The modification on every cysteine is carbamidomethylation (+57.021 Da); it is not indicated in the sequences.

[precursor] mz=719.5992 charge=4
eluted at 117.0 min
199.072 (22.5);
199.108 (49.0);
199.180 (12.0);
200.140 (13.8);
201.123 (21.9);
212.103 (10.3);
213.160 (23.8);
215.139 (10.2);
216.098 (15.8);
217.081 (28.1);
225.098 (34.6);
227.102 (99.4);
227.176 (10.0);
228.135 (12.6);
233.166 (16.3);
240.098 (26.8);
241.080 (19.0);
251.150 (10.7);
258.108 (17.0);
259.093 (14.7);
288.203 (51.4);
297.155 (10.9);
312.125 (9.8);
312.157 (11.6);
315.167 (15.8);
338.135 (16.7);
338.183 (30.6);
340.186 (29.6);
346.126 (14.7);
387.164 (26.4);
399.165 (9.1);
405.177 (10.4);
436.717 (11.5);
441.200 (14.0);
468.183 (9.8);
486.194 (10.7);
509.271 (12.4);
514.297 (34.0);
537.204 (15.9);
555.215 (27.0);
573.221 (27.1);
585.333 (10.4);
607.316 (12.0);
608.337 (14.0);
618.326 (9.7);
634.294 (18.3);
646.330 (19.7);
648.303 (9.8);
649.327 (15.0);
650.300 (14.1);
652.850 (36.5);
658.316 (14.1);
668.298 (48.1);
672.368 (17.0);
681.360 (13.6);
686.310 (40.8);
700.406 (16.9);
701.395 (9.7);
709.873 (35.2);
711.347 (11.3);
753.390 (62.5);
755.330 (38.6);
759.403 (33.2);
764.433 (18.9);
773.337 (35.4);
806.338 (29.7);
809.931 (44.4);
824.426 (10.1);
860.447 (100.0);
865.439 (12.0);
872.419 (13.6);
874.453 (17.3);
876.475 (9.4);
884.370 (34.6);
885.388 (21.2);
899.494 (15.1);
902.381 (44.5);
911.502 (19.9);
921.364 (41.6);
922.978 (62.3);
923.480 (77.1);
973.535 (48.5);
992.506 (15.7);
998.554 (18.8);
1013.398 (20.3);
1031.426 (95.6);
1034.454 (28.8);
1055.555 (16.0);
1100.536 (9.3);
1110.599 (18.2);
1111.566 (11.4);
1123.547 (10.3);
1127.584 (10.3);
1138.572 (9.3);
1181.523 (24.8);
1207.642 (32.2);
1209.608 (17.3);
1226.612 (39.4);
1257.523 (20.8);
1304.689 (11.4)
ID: SHSSSSLSEEPELSGGPPHITSSAPELR
Probability correct: 0.99
PTMs: none
Formula: C120H191N35O47
Explained intensity: 64%
Backbone bonds with an ion: 24 of 27
Order taken from the database: S1-H2, P25-E26, L27-R28
Assigned peaks: y8 860.447; EP internal 227.102; b10 1031.426; y18^2+i 923.480; y15^2 753.390; y18^2 922.978; y2 288.203; EP-CO internal 199.108; y9 973.535; b7-H2O 668.298; b9 902.381; y16^2 809.931; b7 686.310; b8-H2O 755.330; y12^2 652.850; b8 773.337; y14^2 709.873; b2 225.098; b9-H2O 884.370; y4 514.297; y7 759.403; y11 1207.642; PEL internal 340.186; SE internal 217.081; b6 573.221; b6-H2O 555.215; SE-H2O internal 199.072; SL internal 201.123; b12 1257.523; EE-H2O internal 241.080; y10 1110.599; y17^2 874.453; y6 672.368; LSGG internal 315.167; SEE internal 346.126; EE internal 259.093; a7 658.316; y13^2 681.360; y17-H2O^2 865.439; y12 1304.689; b5 486.194; HI internal 251.150; y5 585.333; GGP internal 212.103; IT internal 215.139; b3 312.125; b5-H2O 468.183; b4 399.165

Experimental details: Organism(s): Homo sapiens. Sample conditions: material: cell line; strain: OVSAHO. Fragmentation was carried out by HCD.